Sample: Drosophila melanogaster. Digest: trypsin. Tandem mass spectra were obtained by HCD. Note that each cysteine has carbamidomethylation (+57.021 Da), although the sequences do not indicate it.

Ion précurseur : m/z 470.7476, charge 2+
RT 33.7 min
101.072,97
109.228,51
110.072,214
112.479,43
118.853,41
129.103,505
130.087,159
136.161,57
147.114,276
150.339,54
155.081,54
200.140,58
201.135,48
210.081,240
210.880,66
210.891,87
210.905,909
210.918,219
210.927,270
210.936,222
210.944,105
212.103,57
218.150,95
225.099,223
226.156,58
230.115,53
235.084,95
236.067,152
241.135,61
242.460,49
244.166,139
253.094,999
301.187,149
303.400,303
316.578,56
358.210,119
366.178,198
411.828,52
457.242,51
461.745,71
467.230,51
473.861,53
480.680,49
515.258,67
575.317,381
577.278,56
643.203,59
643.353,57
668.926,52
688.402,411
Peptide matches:
  DHITQQAK (99%)
Elemental formula: C39H65N13O14; Theoretical neutral mass: 939.4774 Da; Mass error: +3.5 ppm; Explained intensity: 51%; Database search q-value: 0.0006; Source protein: Acyl-coenzyme A oxidase (Dmel\CG4586, Q9W3U0); Protein's organism: Drosophila melanogaster; Peptide ends: one end was not made by the enzyme; Residues the ladder does not order: D1-H2
Ion assignments: 147.114 (y1) | 218.150 (y2) | 575.317 (y5) | 688.402 (y6) | 253.094 (b2) | 366.178 (b3) | 467.230 (b4) | 129.103 (y1-18) | 130.087 (y1-17) | 200.140 (y2-18) | 457.242 (y4-17) | 235.084 (b2-18) | 577.278 (b5-18) | 225.099 (a2) | 461.745 (precursor-18^2) | 212.103 (int TQ-18) | 230.115 (int TQ) | 101.072 (imm(Q)) | 110.072 (imm(H))